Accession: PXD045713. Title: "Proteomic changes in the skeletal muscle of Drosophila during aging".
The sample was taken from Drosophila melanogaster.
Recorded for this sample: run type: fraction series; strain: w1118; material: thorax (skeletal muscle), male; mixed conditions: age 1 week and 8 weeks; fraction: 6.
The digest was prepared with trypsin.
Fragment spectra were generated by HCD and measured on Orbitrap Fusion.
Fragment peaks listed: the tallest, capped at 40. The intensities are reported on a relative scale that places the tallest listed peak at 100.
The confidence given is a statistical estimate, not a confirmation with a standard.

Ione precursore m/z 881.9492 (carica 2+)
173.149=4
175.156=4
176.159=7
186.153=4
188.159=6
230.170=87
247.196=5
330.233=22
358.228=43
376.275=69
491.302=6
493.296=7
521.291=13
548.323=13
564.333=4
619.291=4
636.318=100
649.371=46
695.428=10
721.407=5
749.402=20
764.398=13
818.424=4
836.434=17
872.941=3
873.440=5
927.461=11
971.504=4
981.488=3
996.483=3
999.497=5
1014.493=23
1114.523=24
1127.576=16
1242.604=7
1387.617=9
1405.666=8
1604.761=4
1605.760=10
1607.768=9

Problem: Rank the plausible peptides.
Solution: [TMT6plex]-QYDISYDTGDK[TMT6plex]
Confidence: 99%

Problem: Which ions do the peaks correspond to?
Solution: y1 (376.28), y2 (491.30), y3 (548.32), y4 (649.37), y5 (764.40), y6 (927.46), y7 (1014.49), y8 (1127.58), y9 (1242.60), y10 (1405.67), b1 (358.23), b2 (521.29), b3 (636.32), b4 (749.40), b5 (836.43), b6 (999.50), b7 (1114.52), b10 (1387.62), y7-H2O (996.48), b3-NH3 (619.29), b5-H2O (818.42), b6-H2O (981.49), a1 (330.23), a2 (493.30), a4 (721.41), a6 (971.50), prec-H2O^2 (872.94), prec-NH3^2 (873.44), whole tag (230.17)